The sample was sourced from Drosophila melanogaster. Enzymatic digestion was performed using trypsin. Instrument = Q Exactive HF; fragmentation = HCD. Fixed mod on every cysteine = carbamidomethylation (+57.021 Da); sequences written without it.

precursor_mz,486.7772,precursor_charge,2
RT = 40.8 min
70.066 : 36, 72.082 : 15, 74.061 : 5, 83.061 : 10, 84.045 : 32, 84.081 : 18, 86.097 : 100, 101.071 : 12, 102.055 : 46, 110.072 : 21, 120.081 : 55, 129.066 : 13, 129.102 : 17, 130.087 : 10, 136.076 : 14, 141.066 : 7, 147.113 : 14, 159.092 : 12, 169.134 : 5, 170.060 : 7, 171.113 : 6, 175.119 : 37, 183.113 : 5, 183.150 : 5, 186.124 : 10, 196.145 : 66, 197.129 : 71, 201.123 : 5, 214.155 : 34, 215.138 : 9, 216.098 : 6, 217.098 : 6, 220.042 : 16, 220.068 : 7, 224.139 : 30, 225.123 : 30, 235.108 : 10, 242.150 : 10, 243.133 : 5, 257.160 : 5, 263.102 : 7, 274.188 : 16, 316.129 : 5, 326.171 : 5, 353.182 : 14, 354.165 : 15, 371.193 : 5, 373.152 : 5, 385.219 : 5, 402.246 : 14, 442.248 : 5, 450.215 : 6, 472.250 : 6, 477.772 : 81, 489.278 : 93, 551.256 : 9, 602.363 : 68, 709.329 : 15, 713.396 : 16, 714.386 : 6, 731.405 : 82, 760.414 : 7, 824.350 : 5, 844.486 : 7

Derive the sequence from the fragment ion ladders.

Converting the precursor at m/z 486.7772 (2+) to neutral mass gives 971.540 Da.

In the y series, reading runs from the C-terminus and begins at water plus a proton (19.018):
y1 175.119: +156.101 = R
y2 274.188: +99.069 = V
y3 402.246: +128.058 = Q
y4 489.278: +87.032 = S
y5 602.363: +113.085 = L/I
y6 731.405: +129.042 = E
y7 844.486: +113.081 = L/I
Subtracting the last y ion from MH+: 128.06 = Q

From the N-terminus, the b series, with one proton (1.007) as its origin:
b2 242.150: +241.143 = perhaps L/I + Q (order unknown)
b3 371.193: +129.043 = E

So the match is QLELSQVR, and its mass works out to 971.540 Da. The ladders do not distinguish L from I.

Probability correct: 99%
Marked peaks:
ion	m/z
y1 +R	175.119
y2 +V	274.188
y3 +Q	402.246
y4 +S	489.278
y5 +L	602.363
y6 +E	731.405
y7 +L	844.486
b2 +QL	242.150
b3 +E	371.193
y2-17	257.160
y3-17	385.219
y4-17	472.250
y6-18	713.396
b2-18	224.139
b2-17	225.123
b3-18	353.182
b3-17	354.165
a1	101.071
a2	214.155
parent-18^2	477.772
LS-18 internal	183.113
LS internal	201.123
LE-28 internal	215.138
SQ internal	216.098
LE internal	243.133
immonium V	72.082
immonium E-18	84.045
immonium L/I	86.097
immonium E	102.055